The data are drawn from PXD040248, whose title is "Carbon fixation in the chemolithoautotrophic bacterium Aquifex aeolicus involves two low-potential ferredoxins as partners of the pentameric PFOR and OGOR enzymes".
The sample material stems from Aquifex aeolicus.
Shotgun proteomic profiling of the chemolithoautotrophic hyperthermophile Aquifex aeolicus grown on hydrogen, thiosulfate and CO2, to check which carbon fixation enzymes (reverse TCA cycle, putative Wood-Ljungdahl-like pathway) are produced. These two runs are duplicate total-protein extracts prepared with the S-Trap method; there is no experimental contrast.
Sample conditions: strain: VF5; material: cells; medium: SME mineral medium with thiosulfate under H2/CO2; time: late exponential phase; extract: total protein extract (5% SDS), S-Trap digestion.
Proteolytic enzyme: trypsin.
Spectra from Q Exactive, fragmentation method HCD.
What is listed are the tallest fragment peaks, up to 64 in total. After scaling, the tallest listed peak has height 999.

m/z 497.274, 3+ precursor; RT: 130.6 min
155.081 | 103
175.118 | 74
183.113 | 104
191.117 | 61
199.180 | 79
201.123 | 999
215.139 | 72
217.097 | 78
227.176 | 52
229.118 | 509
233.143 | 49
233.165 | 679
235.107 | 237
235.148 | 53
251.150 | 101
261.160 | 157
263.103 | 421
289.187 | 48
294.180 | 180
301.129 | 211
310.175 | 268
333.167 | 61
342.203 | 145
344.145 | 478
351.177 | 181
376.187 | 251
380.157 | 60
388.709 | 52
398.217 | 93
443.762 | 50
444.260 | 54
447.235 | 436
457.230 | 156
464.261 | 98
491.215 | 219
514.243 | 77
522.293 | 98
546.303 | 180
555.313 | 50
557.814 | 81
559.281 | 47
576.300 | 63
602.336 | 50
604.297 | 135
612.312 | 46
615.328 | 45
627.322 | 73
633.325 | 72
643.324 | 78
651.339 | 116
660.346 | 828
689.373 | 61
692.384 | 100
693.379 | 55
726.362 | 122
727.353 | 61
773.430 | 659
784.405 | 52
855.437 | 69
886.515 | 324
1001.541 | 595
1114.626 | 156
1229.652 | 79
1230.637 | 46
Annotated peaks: 199.180 [internal LI-28]; 201.123 [internal DL-28]; 227.176 [internal LI]; 229.118 [internal DL]; 233.165 [a2]; 235.107 [internal FD-28]; 261.160 [b2]; 263.103 [internal FD]; 301.129 [internal HY]; 310.175 [y2]; 342.203 [internal LDL]; 344.145 [internal DLD]; 351.177 [internal NVH]; 376.187 [b3]; 443.762 [y7^2]; 444.260 [y7^2 M+1]; 447.235 [y3]; 457.230 [internal DLDL]; 464.261 [internal INVH]; 491.215 [internal FDLD]; 514.243 [internal NVHY]; 546.303 [y4]; 557.814 [y9^2]; 576.300 [a5]; 604.297 [b5]; 615.328 [y10^2]; 643.324 [y5-17]; 660.346 [y5]; 773.430 [y6]; 886.515 [y7]; 1001.541 [y8]; 1114.626 [y9]; 1229.652 [y10]
Likeliest peptide: IFDLDLINVHYK
Assignment confidence: 99%
Next best: none found
Modified residues: none
Chemical formula: C71H108N16O19
Theoretical neutral mass: 1488.7977 Da
Matched intensity: 80%
Bonds covered: 9 of 11
Source protein: CRISPR type III-associated protein domain-containing protein (aq_380, O66701)
Position in protein: 265-276
Organism: Aquifex aeolicus